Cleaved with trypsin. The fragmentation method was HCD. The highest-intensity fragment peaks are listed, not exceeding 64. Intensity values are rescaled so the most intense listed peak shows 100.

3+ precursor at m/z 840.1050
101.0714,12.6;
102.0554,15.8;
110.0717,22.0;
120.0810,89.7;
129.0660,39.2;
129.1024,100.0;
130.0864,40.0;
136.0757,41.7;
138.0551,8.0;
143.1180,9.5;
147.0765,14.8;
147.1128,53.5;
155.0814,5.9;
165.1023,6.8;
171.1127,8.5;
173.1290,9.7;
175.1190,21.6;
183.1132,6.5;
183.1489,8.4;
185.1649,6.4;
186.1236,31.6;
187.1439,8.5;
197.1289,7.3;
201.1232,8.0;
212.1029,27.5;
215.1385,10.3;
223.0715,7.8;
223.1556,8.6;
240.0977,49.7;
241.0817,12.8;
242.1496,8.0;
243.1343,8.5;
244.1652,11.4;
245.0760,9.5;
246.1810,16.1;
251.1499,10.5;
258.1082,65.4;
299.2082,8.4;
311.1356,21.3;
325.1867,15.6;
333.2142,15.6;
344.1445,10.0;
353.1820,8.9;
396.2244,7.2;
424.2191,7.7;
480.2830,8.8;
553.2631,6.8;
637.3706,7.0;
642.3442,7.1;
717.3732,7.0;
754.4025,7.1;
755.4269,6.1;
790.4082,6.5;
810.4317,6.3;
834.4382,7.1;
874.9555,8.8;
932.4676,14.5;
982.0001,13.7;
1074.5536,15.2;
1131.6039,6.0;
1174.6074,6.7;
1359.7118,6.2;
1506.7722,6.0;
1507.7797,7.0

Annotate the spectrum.
147.1128 (y1 +K); 246.1810 (y2 +V); 333.2142 (y3 +S); 480.2830 (y4 +F); 790.4082 (y6 +FY); 1359.7118 (y11); 1506.7722 (y12 +F); 810.4317 (y13(2+) +I); 874.9555 (y14(2+) +E); 932.4676 (y15(2+) +D); 982.0001 (y16(2+) +V); 1074.5536 (y18(2+) +GK); 754.4025 (y19(3+) +I); 258.1082 (b2 +EQ); 129.1024 (y1-H2O); 130.0864 (y1-NH3); 240.0977 (b2-H2O); 241.0817 (b2-NH3); 353.1820 (b3-H2O); 637.3706 (b6-H2O); 102.0554 (a1); 834.4382 (parent-NH3(3+)); 143.1180 (internal-IG-CO); 171.1127 (internal-IG); 186.1236 (internal-GK); 215.1385 (internal-EI-CO); 242.1496 (internal-QI); 243.1343 (internal-EI); 245.0760 (internal-DE); 299.2082 (internal-IGK); 344.1445 (internal-VDE); 101.0714 (imm(Q)); 120.0810 (imm(F)); 136.0757 (imm(Y)); 1507.7797 (y12 M+1)

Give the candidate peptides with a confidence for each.
EQIGKVDEIFGQLRDFYFSVK
Est. probability: 0.99
Lower-ranked matches: -